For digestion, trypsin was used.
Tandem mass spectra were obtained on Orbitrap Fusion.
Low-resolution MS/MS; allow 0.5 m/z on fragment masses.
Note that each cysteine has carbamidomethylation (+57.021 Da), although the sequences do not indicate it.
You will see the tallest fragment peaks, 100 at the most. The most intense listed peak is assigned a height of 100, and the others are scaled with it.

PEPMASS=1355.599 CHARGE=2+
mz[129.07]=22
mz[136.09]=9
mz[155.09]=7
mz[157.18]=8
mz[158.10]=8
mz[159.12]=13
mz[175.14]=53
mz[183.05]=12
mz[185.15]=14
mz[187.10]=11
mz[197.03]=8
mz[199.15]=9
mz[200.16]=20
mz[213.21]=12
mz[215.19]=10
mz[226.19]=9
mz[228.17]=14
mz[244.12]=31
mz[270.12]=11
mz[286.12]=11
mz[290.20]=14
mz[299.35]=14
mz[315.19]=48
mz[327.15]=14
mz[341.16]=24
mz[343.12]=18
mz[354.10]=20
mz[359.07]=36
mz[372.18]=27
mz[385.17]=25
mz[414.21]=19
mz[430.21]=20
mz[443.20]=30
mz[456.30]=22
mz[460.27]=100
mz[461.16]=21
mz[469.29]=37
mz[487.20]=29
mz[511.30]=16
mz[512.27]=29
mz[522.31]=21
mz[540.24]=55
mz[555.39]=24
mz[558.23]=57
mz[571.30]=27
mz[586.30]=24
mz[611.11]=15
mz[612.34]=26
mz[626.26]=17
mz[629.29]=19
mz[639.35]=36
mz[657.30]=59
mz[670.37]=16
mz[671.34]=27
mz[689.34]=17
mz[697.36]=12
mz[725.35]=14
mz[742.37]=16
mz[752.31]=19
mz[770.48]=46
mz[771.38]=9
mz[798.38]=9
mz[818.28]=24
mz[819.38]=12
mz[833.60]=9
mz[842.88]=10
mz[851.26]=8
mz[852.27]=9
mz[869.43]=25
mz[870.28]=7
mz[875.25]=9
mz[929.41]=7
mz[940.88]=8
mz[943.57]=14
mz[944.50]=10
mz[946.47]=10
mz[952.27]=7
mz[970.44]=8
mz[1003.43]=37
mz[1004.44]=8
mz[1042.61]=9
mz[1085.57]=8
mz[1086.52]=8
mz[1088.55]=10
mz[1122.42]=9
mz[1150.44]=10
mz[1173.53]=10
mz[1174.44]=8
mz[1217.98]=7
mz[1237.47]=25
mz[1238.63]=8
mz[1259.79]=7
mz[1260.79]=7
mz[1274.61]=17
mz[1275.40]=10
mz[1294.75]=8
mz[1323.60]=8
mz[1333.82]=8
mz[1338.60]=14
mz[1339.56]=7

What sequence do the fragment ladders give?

Precursor neutral mass is 2709.183 Da (m/z 1355.599, charge state 2+).

y series, read from the C-terminus, beginning at water plus a proton (19.018):
y1 175.14: +156.12 = R
y2 290.20: +115.06 = D
y4 460.27: +170.07 = a gap, perhaps A + V, or G + L/I
y6 689.34: +229.07 = a gap, perhaps D + N, or K/Q + T
y7 818.28: +128.94 = E
y8 946.47: +128.19 = K/Q
y9 1003.43: +56.96 = G
y10 1150.44: +147.01 = possibly F, or M(+15.99)
y11 1237.47: +87.03 = S
y12 1338.60: +101.13 = T
End of the y ladder to MH+: 1371.59 = residues not identified by this step

b-ion series, N-terminus onward, starting at 1.007 (a proton):
b? 129.07: +128.06 = a gap, perhaps K/Q, or A + G
b? 200.16: +71.09 = A
b? 315.19: +115.03 = D
b? 372.18: +56.99 = G
b? 443.20: +71.02 = A
b? 558.23: +115.03 = D
b? 657.30: +99.07 = V
b? 770.48: +113.18 = L/I
b? 869.43: +98.95 = V
b? 970.44: +101.01 = T
b? 1085.57: +115.13 = D

From b 1085.57, y 1338.60 and the neutral mass: 287.03 = a gap, perhaps M + R, or T + W

Result: <gap 128.06>ADGADVLVTD<gap 287.03>TS<gap 147.01>G(K/Q)E<gap 229.07><gap 170.07>DR, incomplete where a mass is shown. Any L could be I.

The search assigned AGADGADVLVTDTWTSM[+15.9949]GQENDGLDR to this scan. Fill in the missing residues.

AG weighs 128.059, for the gap of 128.06.
TW weighs 287.127, for the gap of 287.03.
M[+15.9949] weighs 147.035, for the gap of 147.01.
ND weighs 229.070, for the gap of 229.07.
GL weighs 170.106, for the gap of 170.07.
The peptide's calculated mass is 2709.182 Da.

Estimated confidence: 0.99
Marked peaks: 129.07 is b(2), 157.18 is y(1)-H2O, 158.10 is y(1)-NH3, 159.12 is imm(W), 175.14 is y(1), 200.16 is b(3), 290.20 is y(2), 315.19 is b(4), 354.10 is b(5)-H2O, 372.18 is b(5), 443.20 is b(6), 460.27 is y(4), 461.16 is y(4) isotope, 540.24 is b(7)-H2O, 558.23 is b(7), 629.29 is a(8), 639.35 is b(8)-H2O, 657.30 is b(8), 671.34 is y(6)-H2O, 689.34 is y(6), 742.37 is a(9), 752.31 is b(9)-H2O, 770.48 is b(9), 771.38 is b(9) isotope, 818.28 is y(7), 819.38 is y(7) isotope, 869.43 is b(10), 870.28 is b(10) isotope, 929.41 is y(8)-NH3, 946.47 is y(8), 970.44 is b(11), 1003.43 is y(9), 1004.44 is y(9) isotope, 1085.57 is b(12), 1150.44 is y(10), 1237.47 is y(11), 1238.63 is y(11) isotope, 1338.60 is y(12), 1339.56 is y(12) isotope